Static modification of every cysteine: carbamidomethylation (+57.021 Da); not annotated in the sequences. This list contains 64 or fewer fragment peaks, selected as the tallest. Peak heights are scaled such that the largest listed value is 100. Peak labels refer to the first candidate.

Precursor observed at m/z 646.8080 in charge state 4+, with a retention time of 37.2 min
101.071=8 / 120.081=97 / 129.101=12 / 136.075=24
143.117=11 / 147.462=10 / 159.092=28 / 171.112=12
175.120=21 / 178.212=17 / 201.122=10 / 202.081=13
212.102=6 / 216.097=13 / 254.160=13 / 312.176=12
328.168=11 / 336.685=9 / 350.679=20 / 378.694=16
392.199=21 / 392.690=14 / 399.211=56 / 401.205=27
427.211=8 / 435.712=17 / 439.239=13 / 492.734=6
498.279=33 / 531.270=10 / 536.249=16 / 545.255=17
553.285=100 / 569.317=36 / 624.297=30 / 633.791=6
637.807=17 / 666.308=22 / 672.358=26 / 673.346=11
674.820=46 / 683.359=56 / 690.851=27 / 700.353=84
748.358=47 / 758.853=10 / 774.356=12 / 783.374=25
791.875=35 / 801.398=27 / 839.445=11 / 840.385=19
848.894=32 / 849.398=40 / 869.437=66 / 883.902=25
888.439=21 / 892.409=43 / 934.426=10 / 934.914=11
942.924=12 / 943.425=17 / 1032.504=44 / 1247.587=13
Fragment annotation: {"175.120": "y1+ +R", "312.176": "y2+ +H", "399.211": "y3+ +S", "498.279": "y4+ +V", "569.317": "y5+ +A", "683.359": "y6+ +N", "869.437": "y7+ +W", "1032.504": "y8+ +Y", "1247.587": "y10+ +SQ", "624.297": "y10++", "674.820": "y11++ +T", "748.358": "y12++ +F", "791.875": "y13++ +S", "848.894": "y14++ +N", "892.409": "y15++ +S", "942.924": "y16++ +T", "254.160": "b2+ +RP", "439.239": "b4+ +NA", "553.285": "b5+ +N", "700.353": "b6+ +F", "350.679": "b6++", "801.398": "b7+ +T", "401.205": "b7++", "888.439": "b8+ +S", "545.255": "b10++ +NS", "840.385": "y14-NH3++", "883.902": "y15-NH3++", "934.426": "y16-NH3++", "536.249": "b5-NH3+", "783.374": "b7-H2O+", "392.199": "b7-H2O++", "392.690": "b7-NH3++", "435.712": "b8-H2O++", "492.734": "b9-H2O++", "849.398": "b15-H2O++", "672.358": "a6+", "143.117": "int(AV-CO)", "171.112": "int(AV)", "202.081": "int(SN)", "212.102": "int(PN)", "216.097": "int(SQ)", "101.071": "immonium Q", "120.081": "immonium F", "136.075": "immonium Y", "159.092": "immonium W", "934.914": "y16-NH3++ 13C", "943.425": "y16++ 13C"}
Proposed peptide: RPNANFTSNSFTSQYWNAVSHR
Probability: 0.99
Error: +1.0 ppm
Intensity explained: 86%
Measured neutral mass: 2583.203 Da
Order taken from the database: R1-P2, N3-A4, S13-Q14

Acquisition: Sample details: run type: standard; material: synthetic tryptic peptide pool. Tandem mass spectra were obtained on Orbitrap Fusion ETD by means of HCD fragmentation. Material: synthetic peptides.